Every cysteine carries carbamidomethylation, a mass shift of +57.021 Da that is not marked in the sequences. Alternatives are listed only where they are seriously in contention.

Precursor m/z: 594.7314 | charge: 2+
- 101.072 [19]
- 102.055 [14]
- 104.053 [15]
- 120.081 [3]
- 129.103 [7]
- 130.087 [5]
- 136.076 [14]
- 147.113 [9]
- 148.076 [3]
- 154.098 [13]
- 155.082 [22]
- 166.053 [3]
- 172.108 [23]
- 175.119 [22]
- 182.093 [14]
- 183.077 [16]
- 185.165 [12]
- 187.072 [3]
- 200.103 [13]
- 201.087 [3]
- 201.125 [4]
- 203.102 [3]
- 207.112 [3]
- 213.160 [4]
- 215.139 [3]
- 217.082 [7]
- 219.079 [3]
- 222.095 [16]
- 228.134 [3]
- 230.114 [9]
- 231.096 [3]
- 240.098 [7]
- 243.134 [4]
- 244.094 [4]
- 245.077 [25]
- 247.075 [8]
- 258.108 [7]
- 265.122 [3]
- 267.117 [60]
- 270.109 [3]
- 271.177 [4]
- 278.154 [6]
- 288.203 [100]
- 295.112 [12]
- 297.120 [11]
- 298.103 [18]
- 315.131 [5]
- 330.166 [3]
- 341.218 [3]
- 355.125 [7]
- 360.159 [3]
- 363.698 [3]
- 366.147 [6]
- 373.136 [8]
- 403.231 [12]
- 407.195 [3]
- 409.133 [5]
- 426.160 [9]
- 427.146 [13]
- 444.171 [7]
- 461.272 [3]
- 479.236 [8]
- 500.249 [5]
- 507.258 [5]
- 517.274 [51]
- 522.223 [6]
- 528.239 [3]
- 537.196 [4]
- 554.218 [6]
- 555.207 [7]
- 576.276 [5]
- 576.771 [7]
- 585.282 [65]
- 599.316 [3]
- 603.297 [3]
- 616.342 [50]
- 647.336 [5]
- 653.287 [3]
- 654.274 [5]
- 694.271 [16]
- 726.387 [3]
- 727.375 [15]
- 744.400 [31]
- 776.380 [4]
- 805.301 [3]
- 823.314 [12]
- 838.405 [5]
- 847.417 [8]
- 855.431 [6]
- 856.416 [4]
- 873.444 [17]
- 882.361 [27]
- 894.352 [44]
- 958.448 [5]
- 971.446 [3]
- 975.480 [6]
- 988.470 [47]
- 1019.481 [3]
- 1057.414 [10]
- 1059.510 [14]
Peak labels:
y1 +K 147.113
y2 +M 278.154
y3 +E 407.195
y4 +D 522.223
y6 +GD 694.271
y7 +E 823.314
y8 +A 894.352
y9 +Y 1057.414
b2 +MY 295.112
b3 +A 366.147
y1-H2O 129.103
y1-NH3 130.087
y7-H2O 805.301
a2 267.117
imm E 102.055
imm M 104.053
imm Y 136.076
Candidates, best first:
1) MYAEGDDEMK (confidence 99%)
Modifications: none
Chemical formula: C48H73N11O20S2
Intensity explained: 21%
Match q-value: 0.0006
Source protein: Calcyclin-binding protein (CACYBP, A0A8V0YGN9)
Measured neutral mass: 1187.448 Da
Order not shown by the fragments: G5-D6

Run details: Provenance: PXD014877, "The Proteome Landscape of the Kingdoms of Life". Sample conditions: organism: Gallus gallus; fraction: high-pH fraction 7. The proteins had been digested by trypsin. Mass spectrometer: Q Exactive. Fragmentation method: HCD.